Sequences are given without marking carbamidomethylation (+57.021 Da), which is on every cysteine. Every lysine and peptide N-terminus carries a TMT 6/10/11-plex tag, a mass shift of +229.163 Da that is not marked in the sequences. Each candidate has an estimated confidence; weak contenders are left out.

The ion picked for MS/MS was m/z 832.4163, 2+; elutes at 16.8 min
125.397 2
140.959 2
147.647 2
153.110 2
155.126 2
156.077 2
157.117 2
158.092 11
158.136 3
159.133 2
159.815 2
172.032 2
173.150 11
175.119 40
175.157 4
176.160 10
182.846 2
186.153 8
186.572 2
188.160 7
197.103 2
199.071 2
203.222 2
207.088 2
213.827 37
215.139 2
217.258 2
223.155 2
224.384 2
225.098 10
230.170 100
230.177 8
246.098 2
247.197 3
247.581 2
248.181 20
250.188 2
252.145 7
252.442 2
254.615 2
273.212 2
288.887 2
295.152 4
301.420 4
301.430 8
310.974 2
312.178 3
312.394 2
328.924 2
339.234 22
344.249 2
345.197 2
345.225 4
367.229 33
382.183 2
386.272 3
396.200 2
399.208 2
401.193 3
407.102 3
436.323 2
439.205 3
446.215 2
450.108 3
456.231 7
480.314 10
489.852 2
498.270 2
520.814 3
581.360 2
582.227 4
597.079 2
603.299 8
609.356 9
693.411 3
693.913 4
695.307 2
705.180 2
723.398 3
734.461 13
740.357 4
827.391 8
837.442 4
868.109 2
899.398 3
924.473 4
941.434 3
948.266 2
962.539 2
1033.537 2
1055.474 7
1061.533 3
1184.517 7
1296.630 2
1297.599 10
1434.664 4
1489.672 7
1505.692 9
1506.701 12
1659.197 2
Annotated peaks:
158.092  y1-NH3
175.119  y1
230.170  tag ion
295.152  y2-NH3
312.178  y2
339.234  a1
367.229  b1
382.183  y3-NH3
399.208  y3
439.205  y4-NH3
456.231  y4
480.314  b2
581.360  a3
603.299  y5
609.356  b3
723.398  b4
740.357  y6
827.391  y7
837.442  b5
924.473  b6
941.434  y8
1033.537  a7
1055.474  y9
1061.533  b7
1184.517  y10
1297.599  y11
Best candidate: HLENNSHFGSHR - 99%
Mods: only the fixed ones; Molecular formula: C68[13C]4H107N24[15N]O21; Precursor error: +0.2 ppm; Bond coverage: 11 of 11; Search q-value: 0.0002; Source protein: ATP-dependent RNA helicase A (Dhx9, O70133); Organism: Mus musculus; Order not shown by the fragments: none

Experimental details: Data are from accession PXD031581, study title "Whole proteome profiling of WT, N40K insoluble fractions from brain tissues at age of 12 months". This one is from Mus musculus. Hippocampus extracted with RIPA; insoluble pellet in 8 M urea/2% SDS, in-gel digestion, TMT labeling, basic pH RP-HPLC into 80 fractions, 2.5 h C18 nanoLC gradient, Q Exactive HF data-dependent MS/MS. Sample conditions: run type: fraction series; material: hippocampus; time: 12 months of age; extract: RIPA-insoluble fraction (8 M urea, 2% SDS); tmt mix: wild type and N40K transgenic; fraction: 36. The protease here was trypsin. Spectra were acquired by HCD fragmentation; the instrument was Q Exactive HF.